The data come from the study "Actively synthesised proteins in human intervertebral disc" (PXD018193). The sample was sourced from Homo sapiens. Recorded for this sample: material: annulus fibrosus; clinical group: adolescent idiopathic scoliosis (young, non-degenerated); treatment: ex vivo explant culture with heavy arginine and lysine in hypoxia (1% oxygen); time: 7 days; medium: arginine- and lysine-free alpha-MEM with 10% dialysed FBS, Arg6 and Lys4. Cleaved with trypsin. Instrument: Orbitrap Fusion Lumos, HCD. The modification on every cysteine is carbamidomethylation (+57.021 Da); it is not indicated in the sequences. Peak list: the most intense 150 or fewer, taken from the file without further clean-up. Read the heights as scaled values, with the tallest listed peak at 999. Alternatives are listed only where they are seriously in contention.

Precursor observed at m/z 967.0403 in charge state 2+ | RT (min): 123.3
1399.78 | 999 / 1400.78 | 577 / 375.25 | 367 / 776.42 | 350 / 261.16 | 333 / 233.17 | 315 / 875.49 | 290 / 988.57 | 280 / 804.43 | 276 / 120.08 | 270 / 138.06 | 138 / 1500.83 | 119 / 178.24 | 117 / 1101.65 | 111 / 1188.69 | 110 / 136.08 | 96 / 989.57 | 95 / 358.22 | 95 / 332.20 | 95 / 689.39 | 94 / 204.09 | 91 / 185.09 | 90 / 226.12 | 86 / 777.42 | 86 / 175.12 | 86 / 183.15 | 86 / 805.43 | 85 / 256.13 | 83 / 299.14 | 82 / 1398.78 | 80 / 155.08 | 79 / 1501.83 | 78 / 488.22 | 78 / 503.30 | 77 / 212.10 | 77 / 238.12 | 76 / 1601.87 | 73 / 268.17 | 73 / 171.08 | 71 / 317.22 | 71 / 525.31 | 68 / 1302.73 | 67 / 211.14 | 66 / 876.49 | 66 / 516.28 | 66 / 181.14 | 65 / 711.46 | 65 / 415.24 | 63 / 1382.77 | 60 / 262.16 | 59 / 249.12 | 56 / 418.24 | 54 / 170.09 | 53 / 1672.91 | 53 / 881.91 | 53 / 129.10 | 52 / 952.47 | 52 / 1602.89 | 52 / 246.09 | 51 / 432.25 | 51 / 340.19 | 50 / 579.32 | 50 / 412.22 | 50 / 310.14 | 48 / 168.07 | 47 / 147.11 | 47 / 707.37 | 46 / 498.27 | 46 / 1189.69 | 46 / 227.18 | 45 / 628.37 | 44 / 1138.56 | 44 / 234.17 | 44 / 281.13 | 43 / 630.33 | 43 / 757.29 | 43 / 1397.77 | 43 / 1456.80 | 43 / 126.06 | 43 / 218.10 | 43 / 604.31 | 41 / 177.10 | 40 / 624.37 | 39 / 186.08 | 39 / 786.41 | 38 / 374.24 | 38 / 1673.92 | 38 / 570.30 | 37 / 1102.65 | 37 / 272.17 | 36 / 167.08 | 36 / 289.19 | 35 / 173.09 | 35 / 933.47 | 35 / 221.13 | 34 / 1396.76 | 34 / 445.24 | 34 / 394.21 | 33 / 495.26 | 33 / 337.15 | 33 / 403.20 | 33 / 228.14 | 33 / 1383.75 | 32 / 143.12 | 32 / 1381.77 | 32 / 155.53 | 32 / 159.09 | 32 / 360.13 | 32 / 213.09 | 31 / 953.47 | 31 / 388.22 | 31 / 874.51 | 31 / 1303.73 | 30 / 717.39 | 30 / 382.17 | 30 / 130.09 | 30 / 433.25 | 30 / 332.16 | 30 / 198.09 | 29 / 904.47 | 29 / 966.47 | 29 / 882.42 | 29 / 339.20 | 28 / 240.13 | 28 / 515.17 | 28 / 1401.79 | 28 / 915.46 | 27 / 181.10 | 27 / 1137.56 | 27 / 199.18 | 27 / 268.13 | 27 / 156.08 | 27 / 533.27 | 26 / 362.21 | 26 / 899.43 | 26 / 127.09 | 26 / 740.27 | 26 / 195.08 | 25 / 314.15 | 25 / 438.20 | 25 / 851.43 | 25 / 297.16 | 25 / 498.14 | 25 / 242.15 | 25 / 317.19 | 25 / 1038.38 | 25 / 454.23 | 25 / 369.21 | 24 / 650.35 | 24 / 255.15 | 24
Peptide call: FLATTPNSLLVSWQPPR[Label:13C(6)] (99%)
PTMs: a heavy SILAC label on R17; Formula: C84[13C]6H139N23O24; Theoretical neutral mass: 1932.0565 Da; Precursor mass error: +5.0 ppm; Cleavages seen: 14 of 16; From protein: Fibronectin (FN1, P02751); Protein positions: 2002-2018; Taxon: Homo sapiens; Measured neutral mass: 1932.066 Da
Fragment matches:
ion	m/z
y1+	181.14
y3+	375.25
y4+	503.30
y5+	689.39
y6+	776.42
y7+	875.49
y8+	988.57
y9+	1101.65
y10+	1188.69
y11+	1302.73
y12+	1399.78
y13+	1500.83
y14+	1601.87
y15+	1672.91
b2+	261.16
b3+	332.20
y3-NH3+	358.22
y12-H2O+	1381.77
y12-NH3+	1382.77
b4-H2O+	415.24
b5-H2O+	516.28
a2+	233.17
int(AT-H2O)	155.08
int(AT)	173.09
int(LL-CO)	199.18
int(PN)	212.10
int(QP)	226.12
int(LL)	227.18
int(PNS-H2O)	281.13
int(PNS)	299.14
int(PNSL)	412.22
int(PNSLL)	525.31
int(PNSLLV)	624.37
Imm-F	120.08
Imm-W	159.09
a2+ 13C	234.17
b2+ 13C	262.16
y6+ 13C	777.42
y7+ 13C	876.49
y8+ 13C	989.57
y9+ 13C	1102.65
y10+ 13C	1189.69
y11+ 13C	1303.73
y12+ 13C	1400.78
y12+ 13C2	1401.79
y13+ 13C	1501.83
y14+ 13C	1602.89
y15+ 13C	1673.92